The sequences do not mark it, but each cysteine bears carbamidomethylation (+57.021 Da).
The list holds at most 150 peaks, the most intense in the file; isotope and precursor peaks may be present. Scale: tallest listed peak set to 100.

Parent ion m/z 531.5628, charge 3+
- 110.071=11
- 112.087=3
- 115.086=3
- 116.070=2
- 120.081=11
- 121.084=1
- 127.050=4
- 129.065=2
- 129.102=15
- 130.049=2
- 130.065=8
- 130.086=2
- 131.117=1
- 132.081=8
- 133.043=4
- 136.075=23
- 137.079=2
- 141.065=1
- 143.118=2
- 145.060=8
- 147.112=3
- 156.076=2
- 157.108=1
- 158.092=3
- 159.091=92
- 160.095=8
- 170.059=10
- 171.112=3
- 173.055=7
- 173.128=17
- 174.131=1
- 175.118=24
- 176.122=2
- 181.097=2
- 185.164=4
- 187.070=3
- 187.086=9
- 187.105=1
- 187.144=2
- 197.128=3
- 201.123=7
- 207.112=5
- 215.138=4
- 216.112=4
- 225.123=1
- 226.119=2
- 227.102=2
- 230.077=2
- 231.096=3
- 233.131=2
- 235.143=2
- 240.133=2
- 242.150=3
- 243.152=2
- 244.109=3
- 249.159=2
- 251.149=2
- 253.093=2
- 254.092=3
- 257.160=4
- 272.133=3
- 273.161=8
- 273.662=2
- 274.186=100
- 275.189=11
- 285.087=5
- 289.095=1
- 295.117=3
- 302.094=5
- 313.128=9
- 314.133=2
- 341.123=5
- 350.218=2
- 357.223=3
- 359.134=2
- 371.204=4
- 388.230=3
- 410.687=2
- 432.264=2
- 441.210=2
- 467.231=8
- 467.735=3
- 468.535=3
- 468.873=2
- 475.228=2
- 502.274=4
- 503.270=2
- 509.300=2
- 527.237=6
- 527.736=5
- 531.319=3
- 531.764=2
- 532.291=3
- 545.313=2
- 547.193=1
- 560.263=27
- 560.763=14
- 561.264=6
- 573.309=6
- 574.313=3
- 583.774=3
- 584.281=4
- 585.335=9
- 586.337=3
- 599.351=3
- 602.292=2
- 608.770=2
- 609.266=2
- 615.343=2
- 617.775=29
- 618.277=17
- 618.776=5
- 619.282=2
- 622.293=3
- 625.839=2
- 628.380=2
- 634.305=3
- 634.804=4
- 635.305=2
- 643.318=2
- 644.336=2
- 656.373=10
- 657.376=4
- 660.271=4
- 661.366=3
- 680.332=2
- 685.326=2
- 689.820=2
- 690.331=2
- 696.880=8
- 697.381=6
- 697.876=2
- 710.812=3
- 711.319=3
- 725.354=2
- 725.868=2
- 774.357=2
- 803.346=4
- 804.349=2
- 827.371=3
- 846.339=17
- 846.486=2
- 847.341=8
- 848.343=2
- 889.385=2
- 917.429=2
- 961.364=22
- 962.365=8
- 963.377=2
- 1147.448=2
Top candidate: DGWDGELCDRDVR
Estimated confidence: high
Lower-ranked matches: none in contention
Elemental formula: C64H97N21O25S
Theoretical neutral mass: 1591.6685 Da
Precursor error: -1.2 ppm
Share of listed intensity explained: 50%
Bond coverage: 8 of 12
Source protein: Protein delta homolog 1 (DLK1, P80370)
Observed mass: 1591.667 Da
Order not shown by the fragments: D1-G2, G5-E6, C8-D9, R10-D11
Fragment annotation:
| m/z | ion |
|---|---|
| 112.087 | immonium R-17 |
| 133.043 | immonium C(cam) |
| 145.060 | a2 |
| 157.108 | y1-18 |
| 158.092 | y1-17 |
| 159.091 | immonium W |
| 160.095 | immonium W M+1 |
| 173.055 | b2 |
| 175.118 | y1 |
| 176.122 | y1 M+1 |
| 187.070 | int. GE |
| 216.112 | int. GW-28 |
| 244.109 | int. GW |
| 257.160 | y2-17 |
| 272.133 | int. DR |
| 273.161 | y4^2 |
| 273.662 | y4^2 M+1 |
| 274.186 | y2 |
| 275.189 | y2 M+1 |
| 341.123 | b3-18 |
| 359.134 | b3 |
| 371.204 | y3-18 |
| 410.687 | y6^2 |
| 467.231 | y7^2 |
| 467.735 | y7^2 M+1 |
| 545.313 | y4 |
| 547.193 | int. CDRD |
| 560.263 | y9^2 |
| 560.763 | y9^2 M+1 |
| 561.264 | y9^2 M+2 |
| 608.770 | y10-18^2 |
| 609.266 | y10-17^2 |
| 617.775 | y10^2 |
| 618.277 | y10^2 M+1 |
| 618.776 | y10^2 M+2 |
| 619.282 | y10^2 M+3 |
| 643.318 | y5-17 |
| 710.812 | y11^2 |
| 711.319 | y11^2 M+1 |
| 803.346 | y6-17 |
| 804.349 | y6-17 M+1 |

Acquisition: Taxon: Homo sapiens. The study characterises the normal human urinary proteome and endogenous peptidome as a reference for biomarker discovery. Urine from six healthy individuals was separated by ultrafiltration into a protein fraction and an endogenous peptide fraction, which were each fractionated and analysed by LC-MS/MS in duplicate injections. Dissociation method: HCD.